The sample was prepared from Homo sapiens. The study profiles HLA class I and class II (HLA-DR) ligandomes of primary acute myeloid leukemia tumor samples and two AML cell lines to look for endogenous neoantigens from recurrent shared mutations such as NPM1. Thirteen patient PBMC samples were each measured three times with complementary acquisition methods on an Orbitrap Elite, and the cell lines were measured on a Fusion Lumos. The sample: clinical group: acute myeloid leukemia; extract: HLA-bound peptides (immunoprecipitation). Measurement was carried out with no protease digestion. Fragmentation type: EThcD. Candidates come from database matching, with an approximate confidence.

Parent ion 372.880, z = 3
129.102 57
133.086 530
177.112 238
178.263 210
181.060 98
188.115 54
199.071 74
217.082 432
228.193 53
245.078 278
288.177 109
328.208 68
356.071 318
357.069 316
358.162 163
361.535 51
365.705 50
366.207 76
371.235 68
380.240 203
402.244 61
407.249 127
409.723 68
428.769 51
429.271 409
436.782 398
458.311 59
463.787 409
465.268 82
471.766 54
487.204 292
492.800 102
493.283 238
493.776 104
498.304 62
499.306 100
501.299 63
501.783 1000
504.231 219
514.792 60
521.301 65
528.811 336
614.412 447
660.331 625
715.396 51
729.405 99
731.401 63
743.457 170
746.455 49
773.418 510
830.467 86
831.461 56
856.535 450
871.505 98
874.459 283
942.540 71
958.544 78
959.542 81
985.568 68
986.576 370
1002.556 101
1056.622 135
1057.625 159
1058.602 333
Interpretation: DELERITKL
Est. probability: 99%
Elemental formula: C48H85N13O17 | Share of listed intensity explained: 48% | Bond coverage: 8 of 8 | From protein: E3 ubiquitin-protein ligase HECTD1 (HECTD1, Q9ULT8) | Location: 2236-2244 | Species: Homo sapiens | Precursor neutral mass: 1115.618 Da
Peak annotations:
217.082  a2
245.078  b2
358.162  b3
371.235  y6-H2O++
380.240  y6++
428.769  z7++
436.782  y7++
458.311  z4
487.204  b4
501.299  y8++
501.783  c8++
504.231  c4
614.412  z5
660.331  c5
743.457  z6
773.418  c6
856.535  z7
874.459  c7
985.568  z8
1002.556  c8